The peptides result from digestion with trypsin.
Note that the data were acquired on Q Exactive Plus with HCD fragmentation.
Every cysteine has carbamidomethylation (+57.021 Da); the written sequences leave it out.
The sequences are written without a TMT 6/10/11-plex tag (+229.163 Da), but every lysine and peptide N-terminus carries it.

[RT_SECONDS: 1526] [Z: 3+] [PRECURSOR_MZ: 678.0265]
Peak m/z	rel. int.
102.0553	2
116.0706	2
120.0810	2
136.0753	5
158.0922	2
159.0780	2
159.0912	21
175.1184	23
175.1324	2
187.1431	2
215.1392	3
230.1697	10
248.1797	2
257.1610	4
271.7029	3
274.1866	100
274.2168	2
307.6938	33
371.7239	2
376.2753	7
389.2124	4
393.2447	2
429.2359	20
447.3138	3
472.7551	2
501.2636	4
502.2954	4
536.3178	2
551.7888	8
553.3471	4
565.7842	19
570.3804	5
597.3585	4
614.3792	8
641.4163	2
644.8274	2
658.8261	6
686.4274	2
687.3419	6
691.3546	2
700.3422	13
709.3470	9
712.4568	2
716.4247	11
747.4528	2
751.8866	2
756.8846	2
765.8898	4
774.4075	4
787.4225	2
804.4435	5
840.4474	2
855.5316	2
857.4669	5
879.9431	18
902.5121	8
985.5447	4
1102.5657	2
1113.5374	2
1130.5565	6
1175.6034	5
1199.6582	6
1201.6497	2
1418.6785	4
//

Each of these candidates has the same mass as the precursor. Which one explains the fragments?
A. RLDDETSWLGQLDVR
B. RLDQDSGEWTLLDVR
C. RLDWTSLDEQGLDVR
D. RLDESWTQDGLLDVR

B. Matched b and y ions by option: 9 for A, 21 for B, 9 for C and 11 for D.

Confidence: very strong
Peaks accounted for: 102.0553 = imm. E, 158.0922 = y1-NH3, 159.0912 = imm. W, 175.1184 = y1, 187.1431 = internal TL-CO, 215.1392 = internal TL, 230.1697 = cleaved tag, 257.1610 = y2-NH3, 274.1866 = y2, 307.6938 = b3++, 371.7239 = b4++, 389.2124 = y3, 429.2359 = b5++, 472.7551 = b6++, 501.2636 = b7++, 502.2954 = y4, 565.7842 = b8++, 597.3585 = b3-NH3, 614.3792 = b3, 658.8261 = b9++, 700.3422 = b10-H2O++, 709.3470 = b10++, 716.4247 = y6, 756.8846 = b11-H2O++, 765.8898 = b11++, 840.4474 = b5-NH3, 857.4669 = b5, 879.9431 = b13++, 902.5121 = y7, 1102.5657 = a8, 1113.5374 = b8-NH3, 1130.5565 = b8, 1175.6034 = y10, 1418.6785 = y12